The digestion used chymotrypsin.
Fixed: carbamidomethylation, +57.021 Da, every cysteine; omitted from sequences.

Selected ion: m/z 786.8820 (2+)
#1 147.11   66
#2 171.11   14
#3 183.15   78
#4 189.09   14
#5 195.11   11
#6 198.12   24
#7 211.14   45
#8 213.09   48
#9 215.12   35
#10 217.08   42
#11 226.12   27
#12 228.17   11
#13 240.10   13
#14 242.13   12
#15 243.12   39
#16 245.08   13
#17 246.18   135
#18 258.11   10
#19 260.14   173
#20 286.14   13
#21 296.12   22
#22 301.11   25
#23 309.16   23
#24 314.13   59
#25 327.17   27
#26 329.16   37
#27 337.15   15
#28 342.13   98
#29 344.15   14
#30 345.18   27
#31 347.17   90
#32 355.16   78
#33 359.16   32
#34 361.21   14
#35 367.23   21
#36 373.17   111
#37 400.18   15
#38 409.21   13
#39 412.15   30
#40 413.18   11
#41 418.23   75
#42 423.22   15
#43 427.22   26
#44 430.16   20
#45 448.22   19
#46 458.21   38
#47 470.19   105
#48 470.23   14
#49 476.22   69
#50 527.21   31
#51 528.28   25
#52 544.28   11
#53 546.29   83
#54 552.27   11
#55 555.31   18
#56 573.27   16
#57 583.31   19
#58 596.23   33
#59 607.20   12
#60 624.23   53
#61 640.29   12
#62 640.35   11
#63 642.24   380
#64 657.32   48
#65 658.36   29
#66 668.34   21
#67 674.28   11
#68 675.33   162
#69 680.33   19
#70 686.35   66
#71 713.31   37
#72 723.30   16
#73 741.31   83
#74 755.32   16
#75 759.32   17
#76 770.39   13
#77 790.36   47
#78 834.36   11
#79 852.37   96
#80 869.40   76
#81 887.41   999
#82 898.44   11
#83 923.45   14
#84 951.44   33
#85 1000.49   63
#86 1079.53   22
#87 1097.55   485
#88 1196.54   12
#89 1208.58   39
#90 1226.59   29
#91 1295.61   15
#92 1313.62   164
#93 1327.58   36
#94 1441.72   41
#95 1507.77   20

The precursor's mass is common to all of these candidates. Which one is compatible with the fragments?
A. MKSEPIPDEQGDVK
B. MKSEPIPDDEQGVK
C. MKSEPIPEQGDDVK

Answer: A
Counting the matched b and y ions gives 21 for A, 18 for B and 17 for C.

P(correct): 99%
Annotated peaks:
887.41: y8
1097.55: y10
642.24: int. PDEQGD
260.14: b2
1313.62: y12
675.33: y6
246.18: y2
470.19: int. PDEQ
342.13: int. PDE
347.17: b3
546.29: y5
183.15: int. PI-28
869.40: y8-18
418.23: y4
476.22: b4
147.11: y1
686.35: b6
1000.49: y9
314.13: int. SEP
657.32: y12^2+
213.09: int. PD
790.36: y7
211.14: int. PI
217.08: int. SE
1441.72: y13
243.12: b2-17
1208.58: y11-18
458.21: b4-18
329.16: b3-18
1327.58: b12
527.21: int. PDEQG
658.36: a6
1226.59: y11
327.17: int. KSE-18
345.18: int. KSE
427.22: int. SEPI
301.11: int. QGD
528.28: y5-18
296.12: int. SEP-18
1079.53: y10-18
668.34: b6-18
430.16: int. DEQG
448.22: a4
680.33: int. PIPDEQ
573.27: b5
423.22: int. PIPD
400.18: int. QGDV
1295.61: y12-18
361.21: y3
189.09: int. SE-28
245.08: int. DE
240.10: int. EQ-18
242.13: b2-18
228.17: y2-18
552.27: int. PIPDE
898.44: b8
258.11: int. EQ